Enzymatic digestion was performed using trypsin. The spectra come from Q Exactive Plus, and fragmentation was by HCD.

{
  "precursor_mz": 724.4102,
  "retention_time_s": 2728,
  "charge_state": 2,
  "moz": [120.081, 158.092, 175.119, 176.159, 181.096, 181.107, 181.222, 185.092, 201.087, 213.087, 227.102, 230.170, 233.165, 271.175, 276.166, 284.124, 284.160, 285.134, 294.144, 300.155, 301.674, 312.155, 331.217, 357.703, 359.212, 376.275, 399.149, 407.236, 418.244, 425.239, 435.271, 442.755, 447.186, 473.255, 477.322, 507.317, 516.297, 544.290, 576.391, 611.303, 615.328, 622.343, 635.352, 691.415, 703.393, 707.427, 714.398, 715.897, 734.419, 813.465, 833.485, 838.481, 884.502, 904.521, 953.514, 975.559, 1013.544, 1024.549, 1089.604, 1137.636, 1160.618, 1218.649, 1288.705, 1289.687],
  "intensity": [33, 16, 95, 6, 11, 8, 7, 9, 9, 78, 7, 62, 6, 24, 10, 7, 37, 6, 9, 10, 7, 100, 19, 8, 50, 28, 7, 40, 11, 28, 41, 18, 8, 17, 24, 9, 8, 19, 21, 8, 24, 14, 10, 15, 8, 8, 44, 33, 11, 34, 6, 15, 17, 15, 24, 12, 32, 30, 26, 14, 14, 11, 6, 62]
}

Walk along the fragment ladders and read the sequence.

From precursor m/z 724.4102 and charge 2+, the neutral mass comes to 1446.806 Da.

The y ions, taken from the C-terminus, build up from water plus a proton (19.018):
y1 175.119: +156.101 = R
y3 435.271: +260.152 = a gap that may be F + L/I (this step gives no order)
y5 635.352: +200.081 = a gap that may be A + E (this step gives no order)
y6 734.419: +99.067 = V
y7 833.485: +99.066 = V
y8 904.521: +71.036 = A
y9 975.559: +71.038 = A
y10 1089.604: +114.045 = N
Taking the last y ion from MH+ leaves 358.21 = E with the terminal +229.16

b series, read from the N-terminus, starting from a proton (1.007):
b1 359.212: +358.205 = E with the terminal +229.16
b2 473.255: +114.043 = N
b3 544.290: +71.035 = A
b4 615.328: +71.038 = A
b5 714.398: +99.070 = V
b6 813.465: +99.067 = V
b7 884.502: +71.037 = A
b8 1013.544: +129.042 = E
b9 1160.618: +147.074 = F
What remains between the final b ion and the whole peptide (MH+, less water)? 269.18 = a gap that may be L/I + R (this step gives no order)

b 1160.618 plus y 175.119 differs from the neutral mass plus two protons by 113.08 = L/I

This spectrum was matched to (tmt)-ENAAVVAEFLR, which has a computed mass of 1446.803 Da. The steps do not tell L from I, so the letters chosen there are not shown by the ladders.

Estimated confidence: 0.99
Assignments: 175.12 (y(1)); 435.27 (y(3)); 635.35 (y(5)); 734.42 (y(6)); 833.49 (y(7)); 904.52 (y(8)); 975.56 (y(9)); 1089.60 (y(10)); 359.21 (b(1)); 473.26 (b(2)); 544.29 (b(3)); 615.33 (b(4)); 714.40 (b(5)); 813.47 (b(6)); 884.50 (b(7)); 1013.54 (b(8)); 1160.62 (b(9)); 158.09 (y(1)-17); 271.18 (y(2)-17); 418.24 (y(3)-17); 331.22 (a(1)); 516.30 (a(3)); 715.90 (prec-17^2+); 201.09 (internal AE); 300.16 (internal VAE); 120.08 (F immonium); 230.17 (intact tag)